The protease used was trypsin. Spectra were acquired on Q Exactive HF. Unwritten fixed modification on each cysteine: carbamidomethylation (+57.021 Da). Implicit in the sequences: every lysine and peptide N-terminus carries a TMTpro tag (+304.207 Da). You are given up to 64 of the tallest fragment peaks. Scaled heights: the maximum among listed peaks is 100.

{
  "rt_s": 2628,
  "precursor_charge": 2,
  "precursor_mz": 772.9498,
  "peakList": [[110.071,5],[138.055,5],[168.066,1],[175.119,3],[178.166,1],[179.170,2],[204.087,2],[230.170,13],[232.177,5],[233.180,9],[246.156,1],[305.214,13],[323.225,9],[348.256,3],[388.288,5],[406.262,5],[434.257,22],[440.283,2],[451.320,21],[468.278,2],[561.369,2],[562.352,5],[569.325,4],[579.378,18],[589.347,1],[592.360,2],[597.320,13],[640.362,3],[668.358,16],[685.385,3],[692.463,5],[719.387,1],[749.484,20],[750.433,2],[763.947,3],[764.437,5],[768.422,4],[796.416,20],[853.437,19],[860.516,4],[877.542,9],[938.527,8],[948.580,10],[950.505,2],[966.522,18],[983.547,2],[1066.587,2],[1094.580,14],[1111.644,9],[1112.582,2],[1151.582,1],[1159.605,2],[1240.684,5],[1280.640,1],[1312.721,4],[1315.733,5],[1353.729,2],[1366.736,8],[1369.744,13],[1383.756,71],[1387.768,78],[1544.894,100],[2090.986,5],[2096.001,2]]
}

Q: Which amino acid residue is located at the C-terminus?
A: Lysine [K].

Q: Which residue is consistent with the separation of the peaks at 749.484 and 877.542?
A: The residue matching the gap of 128.058 is glutamine (Q), residue mass 128.059.

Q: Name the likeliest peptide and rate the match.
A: EYAQGIQK
Estimated confidence: 0.99

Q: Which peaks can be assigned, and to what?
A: y1 = 451.320, y2 = 579.378, y3 = 692.463, y4 = 749.484, y5 = 877.542, y6 = 948.580, y7 = 1111.644, b1 = 434.257, b2 = 597.320, b3 = 668.358, b4 = 796.416, b5 = 853.437, b6 = 966.522, b7 = 1094.580, y2-H2O = 561.369, y2-NH3 = 562.352, y5-NH3 = 860.516, a1 = 406.262, a2 = 569.325, a3 = 640.362, a4 = 768.422, a6 = 938.527, a7 = 1066.587, precursor-H2O^2 = 763.947, precursor-NH3^2 = 764.437, precursor = 1544.894, whole tag = 305.214

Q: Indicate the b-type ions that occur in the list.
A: b1, b2, b3, b4, b5, b6 and b7.

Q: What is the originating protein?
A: F-BAR and double SH3 domains protein 2 (Fchsd2, A0A0G2K219), residues 52 to 59; it is shared, with other genes numbering 1.

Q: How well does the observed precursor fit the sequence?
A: Calc. m/z 772.9500, error -0.3 ppm.